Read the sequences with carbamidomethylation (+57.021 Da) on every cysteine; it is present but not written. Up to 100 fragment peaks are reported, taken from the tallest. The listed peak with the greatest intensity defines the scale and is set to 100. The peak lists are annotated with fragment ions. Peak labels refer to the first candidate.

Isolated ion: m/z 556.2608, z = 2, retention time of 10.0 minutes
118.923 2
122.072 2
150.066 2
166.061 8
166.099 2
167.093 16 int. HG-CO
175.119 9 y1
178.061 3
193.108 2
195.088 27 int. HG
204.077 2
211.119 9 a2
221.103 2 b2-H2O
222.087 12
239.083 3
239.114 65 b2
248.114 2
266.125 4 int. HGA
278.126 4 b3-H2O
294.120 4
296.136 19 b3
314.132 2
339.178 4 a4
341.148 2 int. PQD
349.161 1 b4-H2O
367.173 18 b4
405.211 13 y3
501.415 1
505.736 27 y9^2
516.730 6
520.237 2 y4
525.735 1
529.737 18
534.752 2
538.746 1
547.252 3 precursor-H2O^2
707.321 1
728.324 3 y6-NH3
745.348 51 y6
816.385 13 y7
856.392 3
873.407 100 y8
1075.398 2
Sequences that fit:
1. THGAPQDTER	confident, 99%
Chemical formula: C44H70N16O18 | Theoretical neutral mass: 1110.5054 Da | Backbone bonds with an ion: 7 of 9 | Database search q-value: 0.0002 | Measured neutral mass: 1110.507 Da

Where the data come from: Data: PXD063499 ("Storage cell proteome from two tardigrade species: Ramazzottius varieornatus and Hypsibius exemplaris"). Species in the dataset: Ramazzottius varieornatus and Hypsibius exemplaris. The digestion used trypsin. Spectra from Orbitrap Exploris 480, fragmentation method HCD.